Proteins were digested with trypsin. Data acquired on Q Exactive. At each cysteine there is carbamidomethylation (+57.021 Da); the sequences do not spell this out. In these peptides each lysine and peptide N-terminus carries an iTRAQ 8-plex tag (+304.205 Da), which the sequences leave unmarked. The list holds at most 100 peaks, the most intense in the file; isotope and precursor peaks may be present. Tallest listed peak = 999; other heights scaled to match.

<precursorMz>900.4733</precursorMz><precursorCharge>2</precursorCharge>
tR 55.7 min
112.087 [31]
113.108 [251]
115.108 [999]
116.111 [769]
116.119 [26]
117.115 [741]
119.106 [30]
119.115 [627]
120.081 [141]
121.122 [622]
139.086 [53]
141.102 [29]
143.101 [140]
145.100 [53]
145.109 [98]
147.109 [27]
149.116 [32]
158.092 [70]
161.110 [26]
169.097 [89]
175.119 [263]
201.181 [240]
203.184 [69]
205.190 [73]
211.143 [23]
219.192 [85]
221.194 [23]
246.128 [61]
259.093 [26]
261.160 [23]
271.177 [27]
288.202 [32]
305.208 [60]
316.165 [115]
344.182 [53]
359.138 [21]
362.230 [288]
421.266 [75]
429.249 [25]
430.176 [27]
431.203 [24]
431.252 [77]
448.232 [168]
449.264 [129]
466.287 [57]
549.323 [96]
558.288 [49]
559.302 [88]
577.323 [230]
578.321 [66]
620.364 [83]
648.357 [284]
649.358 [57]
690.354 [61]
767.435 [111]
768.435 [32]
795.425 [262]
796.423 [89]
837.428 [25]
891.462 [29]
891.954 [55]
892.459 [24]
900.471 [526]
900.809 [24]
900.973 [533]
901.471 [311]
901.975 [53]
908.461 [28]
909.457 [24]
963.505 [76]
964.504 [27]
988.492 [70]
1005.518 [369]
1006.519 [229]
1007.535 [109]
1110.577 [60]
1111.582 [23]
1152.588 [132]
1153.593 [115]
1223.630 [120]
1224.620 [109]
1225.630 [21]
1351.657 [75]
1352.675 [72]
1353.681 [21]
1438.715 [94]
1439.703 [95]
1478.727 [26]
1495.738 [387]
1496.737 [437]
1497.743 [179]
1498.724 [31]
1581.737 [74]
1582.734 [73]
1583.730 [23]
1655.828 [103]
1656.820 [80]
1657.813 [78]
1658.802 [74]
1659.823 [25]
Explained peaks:
112.087 → Imm-R-NH3
113.108 → tag reporter
115.108 → tag reporter
116.111 → tag reporter
116.119 → tag reporter
117.115 → tag reporter
119.106 → tag reporter
119.115 → tag reporter
121.122 → tag reporter
141.102 → PA-CO internal
158.092 → y1-NH3
169.097 → PA internal
175.119 → y1
261.160 → FL internal
271.177 → y2-NH3
288.202 → y2
316.165 → AFP internal
362.230 → b1
421.266 → a2
429.249 → PAFL internal
431.203 → y3-NH3
431.252 → b2-H2O
448.232 → y3
449.264 → b2
549.323 → a3
558.288 → PAFLE internal
559.302 → b3-H2O
577.323 → b3
578.321 → b3 iso1
620.364 → a4
648.357 → b4
649.358 → b4 iso1
690.354 → y5
767.435 → a5
768.435 → a5 iso1
795.425 → b5
796.423 → b5 iso1
837.428 → y6
891.462 → prec-H2O++
891.954 → prec-NH3++
892.459 → prec-NH3++ iso1
900.471 → prec++
900.973 → prec++ iso1
901.471 → prec++ iso2
901.975 → prec++ iso3
908.461 → y7
909.457 → y7 iso1
963.505 → b7
964.504 → b7 iso1
988.492 → y8-NH3
1005.518 → y8
1006.519 → y8 iso1
1110.577 → b8
1111.582 → b8 iso1
1152.588 → y9
1153.593 → y9 iso1
1223.630 → y10
1351.657 → y11
1438.715 → y12
1495.738 → b11-NH3
1496.737 → b11-NH3 iso1
1497.743 → b11-NH3 iso2
Top candidate: GSQAFPAFLECLR
Confidence in the match: secure
Elemental formula: C74[13C]7H126N21[15N]O22S; Calculated mass: 1798.9343 Da; Matched intensity: 82%; Source protein: Caspase 9 (A0A1B0RYM5); Protein positions: 24-36; Measured neutral mass: 1798.932 Da; Order not shown by the fragments: L9-E10